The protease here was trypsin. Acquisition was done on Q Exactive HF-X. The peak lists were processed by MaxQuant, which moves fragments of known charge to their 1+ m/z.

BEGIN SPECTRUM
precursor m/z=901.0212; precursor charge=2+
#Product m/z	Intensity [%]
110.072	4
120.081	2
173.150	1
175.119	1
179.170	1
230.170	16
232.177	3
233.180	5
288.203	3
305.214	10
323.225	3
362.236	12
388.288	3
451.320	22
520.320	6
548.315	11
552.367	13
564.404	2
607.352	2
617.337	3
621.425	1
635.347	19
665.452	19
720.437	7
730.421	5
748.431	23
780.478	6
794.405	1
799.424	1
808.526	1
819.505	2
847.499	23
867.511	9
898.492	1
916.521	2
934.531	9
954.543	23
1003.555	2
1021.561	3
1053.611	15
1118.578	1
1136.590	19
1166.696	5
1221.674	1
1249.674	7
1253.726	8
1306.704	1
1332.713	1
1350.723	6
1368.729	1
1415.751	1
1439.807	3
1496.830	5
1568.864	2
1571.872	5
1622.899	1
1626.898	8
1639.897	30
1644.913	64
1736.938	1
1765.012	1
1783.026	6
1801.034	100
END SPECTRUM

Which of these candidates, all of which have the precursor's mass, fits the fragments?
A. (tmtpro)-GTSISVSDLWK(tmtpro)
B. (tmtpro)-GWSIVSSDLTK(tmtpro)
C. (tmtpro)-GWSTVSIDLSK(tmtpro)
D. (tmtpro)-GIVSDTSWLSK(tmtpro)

B. Match counts for b and y ions: 4 for A, 20 for B, 8 for C and 4 for D.

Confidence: 0.99
Assignments: [(451.320, "y1"), (552.367, "y2"), (665.452, "y3"), (780.478, "y4"), (867.511, "y5"), (954.543, "y6"), (1053.611, "y7"), (1166.696, "y8"), (1253.726, "y9"), (1439.807, "y10"), (362.236, "b1"), (548.315, "b2"), (635.347, "b3"), (748.431, "b4"), (847.499, "b5"), (934.531, "b6"), (1021.561, "b7"), (1136.590, "b8"), (1249.674, "b9"), (1350.723, "b10"), (617.337, "b3-H2O"), (730.421, "b4-H2O"), (916.521, "b6-H2O"), (1003.555, "b7-H2O"), (1118.578, "b8-H2O"), (1332.713, "b10-H2O"), (520.320, "a2"), (607.352, "a3"), (720.437, "a4"), (819.505, "a5"), (1221.674, "a9"), (1801.034, "prec"), (305.214, "intact tag")]